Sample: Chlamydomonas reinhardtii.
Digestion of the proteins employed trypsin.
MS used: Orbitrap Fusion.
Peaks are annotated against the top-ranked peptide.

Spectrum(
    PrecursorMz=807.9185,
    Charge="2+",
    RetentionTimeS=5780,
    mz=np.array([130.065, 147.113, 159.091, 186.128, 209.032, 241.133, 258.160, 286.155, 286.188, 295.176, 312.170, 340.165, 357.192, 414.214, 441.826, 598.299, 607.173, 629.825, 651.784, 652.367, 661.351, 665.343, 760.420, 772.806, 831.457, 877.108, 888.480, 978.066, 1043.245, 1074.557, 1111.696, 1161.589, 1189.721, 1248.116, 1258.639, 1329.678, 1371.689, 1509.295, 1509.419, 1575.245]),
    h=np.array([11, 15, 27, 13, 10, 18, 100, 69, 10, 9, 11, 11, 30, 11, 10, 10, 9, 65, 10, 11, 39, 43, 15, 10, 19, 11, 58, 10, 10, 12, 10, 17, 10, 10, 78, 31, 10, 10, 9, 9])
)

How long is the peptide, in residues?
15 residues long.

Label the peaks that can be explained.
147.113 y1
661.351 y6
760.420 y7
831.457 y8
888.480 y9
1074.557 y10
1161.589 y11
1258.639 y12
629.825 y12^2
1329.678 y13
665.343 y13^2
286.155 b2
357.192 b3
258.160 a2
414.214 WGAV internal
598.299 PSWGAV internal
159.091 immonium W

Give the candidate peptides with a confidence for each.
- WVAPSWGAVGDQTLK - 99%

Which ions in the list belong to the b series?
b2 and b3.